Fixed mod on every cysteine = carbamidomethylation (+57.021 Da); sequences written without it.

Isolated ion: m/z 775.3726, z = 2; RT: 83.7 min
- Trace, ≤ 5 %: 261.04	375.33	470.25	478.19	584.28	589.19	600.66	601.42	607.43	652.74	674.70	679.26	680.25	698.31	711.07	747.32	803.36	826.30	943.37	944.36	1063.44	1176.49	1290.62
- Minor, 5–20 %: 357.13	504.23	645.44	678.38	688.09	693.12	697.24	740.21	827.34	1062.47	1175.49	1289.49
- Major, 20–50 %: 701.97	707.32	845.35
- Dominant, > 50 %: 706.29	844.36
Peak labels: y2 +LE at 261.04 | y7 at 747.32 | y8 +P at 844.36 | y9 +V at 943.37 | b4 at 478.19 | b6 +EV at 706.29 | b7 +P at 803.36 | b10 +SGD at 1062.47 | b11 +I at 1175.49 | b12 +N at 1289.49 | b13++ +L at 701.97 | y3-H2O at 357.13 | y4-H2O at 470.25 | y8-H2O at 826.30 | y8-NH3 at 827.34 | b5-H2O at 589.19 | a6 at 678.38 | b6 M+1 at 707.32 | y8 M+1 at 845.35 | b10 M+1 at 1063.44 | b11 M+1 at 1176.49 | b12 M+1 at 1290.62
Proposed peptide: SDFKEVPSGDINLE, probability 99%
Modifications: none
Formula: C67H104N16O26
Bonds covered: 8 of 13
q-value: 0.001
Taxon: Schizosaccharomyces pombe
Cleavage: one end was not made by the enzyme
Order taken from the database: S1-K4, S8-D10

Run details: Taxon: Schizosaccharomyces pombe OY26. Sample conditions: strain: oy26; material: whole cell lysate; extract: in-gel digest with GluC. Proteins were proteolysed with Glu-C. Instrument: LTQ Orbitrap Elite, CID. Fragments were measured at unit resolution, so match them within 0.5 m/z.